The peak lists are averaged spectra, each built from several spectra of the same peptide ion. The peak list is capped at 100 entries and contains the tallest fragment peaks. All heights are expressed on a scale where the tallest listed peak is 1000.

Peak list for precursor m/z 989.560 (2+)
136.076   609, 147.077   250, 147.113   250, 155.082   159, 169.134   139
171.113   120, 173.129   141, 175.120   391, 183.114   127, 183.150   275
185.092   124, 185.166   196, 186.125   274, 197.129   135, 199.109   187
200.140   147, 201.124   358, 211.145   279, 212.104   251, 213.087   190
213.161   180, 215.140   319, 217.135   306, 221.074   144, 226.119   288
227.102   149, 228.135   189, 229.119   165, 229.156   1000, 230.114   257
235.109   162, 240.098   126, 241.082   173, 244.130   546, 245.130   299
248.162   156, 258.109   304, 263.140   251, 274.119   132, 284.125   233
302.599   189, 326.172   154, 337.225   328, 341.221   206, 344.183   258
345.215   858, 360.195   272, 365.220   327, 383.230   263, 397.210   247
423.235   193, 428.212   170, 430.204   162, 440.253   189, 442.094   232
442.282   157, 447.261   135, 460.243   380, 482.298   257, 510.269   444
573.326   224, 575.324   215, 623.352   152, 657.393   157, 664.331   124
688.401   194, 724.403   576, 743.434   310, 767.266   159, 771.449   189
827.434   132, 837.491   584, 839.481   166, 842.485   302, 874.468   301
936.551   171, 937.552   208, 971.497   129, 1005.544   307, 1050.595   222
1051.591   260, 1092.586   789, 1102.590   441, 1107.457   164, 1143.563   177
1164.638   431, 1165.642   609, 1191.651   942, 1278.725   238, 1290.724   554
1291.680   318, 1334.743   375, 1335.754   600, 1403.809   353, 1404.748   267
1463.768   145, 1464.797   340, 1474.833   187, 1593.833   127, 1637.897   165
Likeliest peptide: VLQYALVVSYANGAGALLR (very high, 99%)
PTMs: none; Elemental formula: C91H148N24O25; Theoretical neutral mass: 1977.1047 Da; Cleavages seen: 12 of 18; Protein: Endo-type membrane-bound lytic murein transglycosylase A (emtA, P0C960); Residues: 137-155
Marked peaks: Imm-Y at 136.076; y1 at 175.120; a2 at 185.166; b2 at 213.161; b3 at 341.221; internal YALV at 447.261; b5 at 575.324; y7 at 657.393; b6 at 688.401; y8 at 771.449; y9 at 842.485; y17-H2O²⁺ at 874.468; y10 at 1005.544; y11 at 1092.586; y12 at 1191.651; y13 at 1290.724; y14 at 1403.809; y15 at 1474.833; y16 at 1637.897

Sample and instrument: Sample species: Escherichia coli. Fragmentation type: HCD.